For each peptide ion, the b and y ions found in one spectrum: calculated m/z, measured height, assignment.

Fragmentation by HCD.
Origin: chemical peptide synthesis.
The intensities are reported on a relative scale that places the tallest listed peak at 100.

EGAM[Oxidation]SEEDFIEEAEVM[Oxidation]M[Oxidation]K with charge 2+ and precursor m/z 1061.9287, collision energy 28
{147.113, 2%} "y1"
{258.108, 14%} "b3"
{294.148, 22%} "y2"
{405.144, 26%} "b4"
{441.184, 68%} "y3"
{492.176, 7%} "b5"
{540.252, 42%} "y4"
{621.218, 10%} "b6"
{669.295, 37%} "y5"
{740.332, 45%} "y6"
{750.261, 10%} "b7"
{865.288, 16%} "b8"
{869.374, 43%} "y7"
{998.417, 100%} "y8"
{1012.356, 21%} "b9"
{1111.501, 53%} "y9"
{1125.440, 15%} "b10"
{1254.483, 6%} "b11"
{1258.569, 37%} "y10"
{1373.596, 36%} "y11"
{1383.526, 3%} "b12"
{1454.563, 3%} "b13"
{1502.639, 36%} "y12"
{1631.682, 14%} "y13"
{1718.714, 23%} "y14"

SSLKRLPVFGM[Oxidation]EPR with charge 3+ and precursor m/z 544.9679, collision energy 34
{175.071, 13%} "b2"
{175.119, 77%} "y1"
{272.172, 100%} "y2"
{286.679, 6%} "b5++"
{343.221, 8%} "b6++"
{376.673, 5%} "y6++"
{391.748, 6%} "b7++"
{401.214, 8%} "y3"
{441.282, 18%} "b8++"
{514.816, 5%} "b9++"
{543.327, 5%} "b10++"
{548.250, 8%} "y4"
{572.352, 10%} "b5"
{605.271, 40%} "y5"
{609.327, 10%} "y10++"
{616.845, 4%} "b11++"
{673.374, 38%} "y11++"
{681.366, 4%} "b12++"
{685.436, 13%} "b6"
{729.916, 18%} "y12++"
{752.340, 47%} "y6"
{773.432, 12%} "y13++"
{851.408, 6%} "y7"
{881.557, 11%} "b8"
{948.461, 5%} "y8"

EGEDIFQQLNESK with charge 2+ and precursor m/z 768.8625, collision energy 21
{147.113, 6%} "y1"
{187.071, 2%} "b2"
{234.145, 21%} "y2"
{316.114, 6%} "b3"
{363.187, 11%} "y3"
{431.141, 12%} "b4"
{477.230, 34%} "y4"
{497.254, 3%} "y8++"
{544.225, 25%} "b5"
{553.796, 3%} "y9++"
{590.314, 22%} "y5"
{675.830, 5%} "y11++"
{691.293, 12%} "b6"
{704.341, 2%} "y12++"
{718.373, 34%} "y6"
{819.352, 8%} "b7"
{846.432, 43%} "y7"
{947.411, 6%} "b8"
{993.500, 100%} "y8"
{1060.495, 10%} "b9"
{1106.584, 12%} "y9"
{1174.537, 4%} "b10"
{1221.611, 13%} "y10"
{1303.580, 8%} "b11"
{1350.654, 1%} "y11"
{1390.612, 3%} "b12"

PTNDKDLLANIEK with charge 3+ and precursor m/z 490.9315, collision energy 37
{147.113, 47%} "y1"
{199.108, 29%} "b2"
{276.155, 57%} "y2"
{313.151, 14%} "b3"
{336.153, 26%} "b6++"
{389.239, 31%} "y3"
{392.695, 14%} "b7++"
{428.178, 31%} "b4"
{449.237, 2%} "b8++"
{484.756, 5%} "b9++"
{503.282, 38%} "y4"
{522.308, 4%} "y9++"
{541.777, 6%} "b10++"
{574.320, 100%} "y5"
{579.822, 2%} "y10++"
{636.843, 5%} "y11++"
{671.299, 25%} "b6"
{687.404, 51%} "y6"
{784.384, 20%} "b7"
{800.488, 15%} "y7"
{897.468, 6%} "b8"
{915.515, 21%} "y8"
{968.505, 8%} "b9"
{1043.609, 4%} "y9"
{1082.548, 5%} "b10"
{1158.636, 2%} "y10"

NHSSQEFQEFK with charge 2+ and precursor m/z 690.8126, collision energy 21
{147.113, 11%} "y1"
{252.109, 100%} "b2"
{294.181, 27%} "y2"
{339.141, 19%} "b3"
{423.224, 7%} "y3"
{426.173, 5%} "b4"
{544.226, 5%} "b9++"
{551.282, 7%} "y4"
{554.232, 4%} "b5"
{633.791, 32%} "y10++"
{683.274, 9%} "b6"
{698.351, 7%} "y5"
{827.393, 5%} "y6"
{830.343, 4%} "b7"
{955.452, 6%} "y7"
{958.401, 5%} "b8"
{1042.484, 32%} "y8"
{1087.444, 21%} "b9"
{1129.516, 88%} "y9"
{1234.512, 10%} "b10"

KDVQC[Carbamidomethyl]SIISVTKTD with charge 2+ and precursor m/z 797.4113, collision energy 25
{235.092, 9%} "y2"
{244.129, 9%} "b2"
{343.198, 11%} "b3"
{363.187, 39%} "y3"
{464.235, 38%} "y4"
{471.256, 9%} "b4"
{563.304, 7%} "y5"
{616.321, 16%} "b11++"
{631.287, 6%} "b5"
{650.336, 29%} "y6"
{680.369, 16%} "b12++"
{730.893, 100%} "b13++"
{763.420, 18%} "y7"
{831.403, 20%} "b7"
{944.487, 37%} "b8"
{1031.519, 13%} "b9"
{1123.566, 11%} "y10"
{1130.587, 42%} "b10"
{1231.635, 39%} "b11"
{1465.720, 7%} "y13"

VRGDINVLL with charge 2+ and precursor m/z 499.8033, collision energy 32
{132.102, 7%} "y1"
{245.186, 17%} "y2"
{256.177, 1%} "b2"
{328.180, 12%} "b6++"
{377.714, 3%} "b7++"
{428.225, 7%} "b4"
{541.309, 8%} "b5"
{655.352, 100%} "b6"
{754.421, 98%} "b7"
{867.505, 13%} "b8"

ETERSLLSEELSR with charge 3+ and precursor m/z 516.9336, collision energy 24
{175.119, 10%} "y1"
{262.151, 13%} "y2"
{358.682, 8%} "b6++"
{360.680, 20%} "y6++"
{375.235, 29%} "y3"
{417.222, 5%} "y7++"
{504.278, 51%} "y4"
{595.330, 5%} "y10++"
{603.273, 5%} "b5"
{633.320, 38%} "y5"
{659.852, 12%} "y11++"
{716.357, 22%} "b6"
{720.352, 100%} "y6"
{829.441, 16%} "b7"
{833.436, 20%} "y7"
{916.473, 6%} "b8"
{1045.516, 5%} "b9"

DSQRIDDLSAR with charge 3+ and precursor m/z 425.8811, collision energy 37
{167.098, 1%} "y3++"
{175.119, 62%} "y1"
{203.066, 10%} "b2"
{223.640, 1%} "y4++"
{244.117, 2%} "b4++"
{246.156, 21%} "y2"
{300.659, 1%} "b5++"
{333.188, 100%} "y3"
{358.172, 1%} "b6++"
{446.272, 51%} "y4"
{473.259, 15%} "y8++"
{487.226, 15%} "b4"
{537.289, 26%} "y9++"
{561.299, 26%} "y5"
{580.805, 12%} "y10++"
{600.310, 6%} "b5"
{676.326, 17%} "y6"
{715.337, 17%} "b6"
{789.410, 7%} "y7"
{830.364, 17%} "b7"

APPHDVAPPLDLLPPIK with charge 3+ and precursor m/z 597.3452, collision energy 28
{147.113, 28%} "y1"
{284.197, 12%} "y5++"
{393.201, 64%} "b8++"
{441.727, 41%} "b9++"
{454.302, 93%} "y4"
{498.269, 29%} "b10++"
{551.847, 100%} "y10++"
{555.783, 42%} "b11++"
{567.386, 22%} "y5"
{612.325, 31%} "b12++"
{617.304, 28%} "b6"
{688.341, 95%} "b7"
{765.919, 29%} "b15++"
{795.497, 67%} "y7"
{822.461, 30%} "b16++"
{908.582, 23%} "y8"
{1005.634, 32%} "y9"

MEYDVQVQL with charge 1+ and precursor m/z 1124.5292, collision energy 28
{260.160, 29%} "y2"
{261.090, 57%} "b2"
{359.229, 11%} "y3"
{424.154, 21%} "b3"
{487.287, 29%} "y4"
{539.181, 98%} "b4"
{638.249, 89%} "b5"
{766.308, 100%} "b6"
{865.376, 88%} "b7"
{993.435, 13%} "b8"

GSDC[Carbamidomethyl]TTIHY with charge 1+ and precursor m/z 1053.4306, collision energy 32
{319.140, 100%} "y2"
{432.224, 14%} "y3"
{533.272, 8%} "y4"
{622.214, 10%} "b6"
{735.298, 6%} "b7"
{794.350, 6%} "y6"
{872.357, 17%} "b8"

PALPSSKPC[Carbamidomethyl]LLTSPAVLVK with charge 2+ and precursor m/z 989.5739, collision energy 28
{147.113, 8%} "y1"
{169.097, 16%} "b2"
{246.181, 8%} "y2"
{282.181, 19%} "b3"
{359.265, 14%} "y3"
{458.334, 3%} "y4"
{553.298, 8%} "b6"
{626.424, 14%} "y6"
{681.393, 43%} "b7"
{713.456, 10%} "y7"
{760.911, 17%} "b15++"
{810.445, 17%} "b16++"
{814.503, 3%} "y8"
{848.987, 100%} "y16++"
{866.987, 17%} "b17++"
{905.529, 24%} "y17++"
{916.521, 10%} "b18++"
{927.587, 3%} "y9"
{1051.560, 6%} "b10"
{1164.645, 5%} "b11"
{1265.692, 4%} "b12"
{1297.755, 68%} "y12"
{1352.724, 8%} "b13"
{1425.850, 3%} "y13"
{1696.967, 3%} "y16"